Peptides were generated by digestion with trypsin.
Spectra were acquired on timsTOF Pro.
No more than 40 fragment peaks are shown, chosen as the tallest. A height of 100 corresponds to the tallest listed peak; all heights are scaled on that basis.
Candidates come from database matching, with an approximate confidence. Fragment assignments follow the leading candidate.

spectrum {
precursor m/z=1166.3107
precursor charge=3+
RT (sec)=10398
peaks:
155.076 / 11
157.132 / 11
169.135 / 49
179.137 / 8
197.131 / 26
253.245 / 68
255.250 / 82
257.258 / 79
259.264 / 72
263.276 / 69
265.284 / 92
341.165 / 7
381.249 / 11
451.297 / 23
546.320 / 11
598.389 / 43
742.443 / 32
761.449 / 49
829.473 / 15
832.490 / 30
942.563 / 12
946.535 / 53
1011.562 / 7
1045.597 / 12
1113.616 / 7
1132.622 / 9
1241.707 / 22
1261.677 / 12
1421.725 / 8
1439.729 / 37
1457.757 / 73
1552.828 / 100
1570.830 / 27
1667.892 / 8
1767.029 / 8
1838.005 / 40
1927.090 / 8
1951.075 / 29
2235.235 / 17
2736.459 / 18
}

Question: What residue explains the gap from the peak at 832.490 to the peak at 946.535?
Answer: The gap is 114.045, which matches asparagine (N), residue mass 114.043.

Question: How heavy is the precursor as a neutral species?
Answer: Multiplying (m/z − 1.00728) by 3 gives a neutral mass of 3495.910 Da.

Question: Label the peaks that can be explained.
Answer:
598.389 → y2 +FK(+304.21)
761.449 → y3 +Y
832.490 → y4 +A
946.535 → y5 +N
1045.597 → y6 +V
1132.622 → y7 +S
1261.677 → y8 +E
1927.090 → y15
546.320 → b3 +(+304.21)-GPS
742.443 → b5 +PV
829.473 → b6 +S
942.563 → b7 +L
1113.616 → b9 +GN
1457.757 → b12 +QDT
1570.830 → b13 +L
1667.892 → b14 +P
1838.005 → b16 +VA
1951.075 → b17 +I
2736.459 → b25
1439.729 → b12-H2O
1552.828 → b13-H2O
381.249 → internal LPVA

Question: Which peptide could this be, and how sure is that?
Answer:
#1 (+304.21)-GPSPVSLGNQDTLPVAIALTESVNAYFK(+304.21) | almost certain

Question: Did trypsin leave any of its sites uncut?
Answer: Count: 0.

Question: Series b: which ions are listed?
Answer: b3, b5, b6, b7, b9, b12, b13, b14, b16, b17 and b25.

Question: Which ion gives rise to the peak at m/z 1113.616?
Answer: At m/z 1113.616: b9, corresponding to the first 9 residues (GPSPVSLGN), charge 1+.

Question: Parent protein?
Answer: F-BAR domain only protein 2 (Fcho2, A0A8C2M2G0), residues 532 to 559; number of other genes with the same peptide: 1.